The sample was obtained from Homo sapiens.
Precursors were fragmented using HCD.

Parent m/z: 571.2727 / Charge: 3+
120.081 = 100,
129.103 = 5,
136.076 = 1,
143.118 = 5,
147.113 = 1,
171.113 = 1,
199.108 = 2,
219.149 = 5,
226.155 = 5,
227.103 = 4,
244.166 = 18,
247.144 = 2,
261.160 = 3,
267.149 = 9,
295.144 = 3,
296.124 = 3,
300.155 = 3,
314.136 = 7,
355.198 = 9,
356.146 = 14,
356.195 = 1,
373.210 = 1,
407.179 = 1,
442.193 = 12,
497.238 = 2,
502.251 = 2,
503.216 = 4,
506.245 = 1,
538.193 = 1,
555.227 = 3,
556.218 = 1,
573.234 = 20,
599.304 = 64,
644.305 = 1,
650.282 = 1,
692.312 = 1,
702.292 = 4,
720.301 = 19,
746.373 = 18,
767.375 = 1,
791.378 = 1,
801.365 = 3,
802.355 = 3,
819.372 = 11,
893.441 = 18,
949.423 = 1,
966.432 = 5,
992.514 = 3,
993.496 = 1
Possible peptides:
  PTDQMFVFFPEEPK 99%
Molecular formula: C81H114N16O23S
Mass error: -0.0 ppm
Matched intensity: 94%
Bond coverage: 12 of 13
Residues the ladder does not order: P1-T2
Assignments:
- F immonium, 120.081
- y1-H2O+, 129.103
- y1+, 147.113
- a2+, 171.113
- b2+, 199.108
- internal-FV-CO, 219.149
- y2-H2O+, 226.155
- internal-PE, 227.103
- y2+, 244.166
- internal-FV, 247.144
- internal-FF-CO, 267.149
- internal-FF, 295.144
- b3-H2O+, 296.124
- y5++, 300.155
- b3+, 314.136
- y3-H2O+, 355.198
- internal-PEE, 356.146
- y3+, 373.210
- b4+, 442.193
- y4+, 502.251
- internal-FPEE, 503.216
- internal-QMFV, 506.245
- b5-H2O+, 555.227
- b5+, 573.234
- y5+, 599.304
- a6+, 692.312
- b6-H2O+, 702.292
- b6+, 720.301
- y6+, 746.373
- a7+, 791.378
- b7-H2O+, 801.365
- b7+, 819.372
- y7+, 893.441
- b8+, 966.432
- y8+, 992.514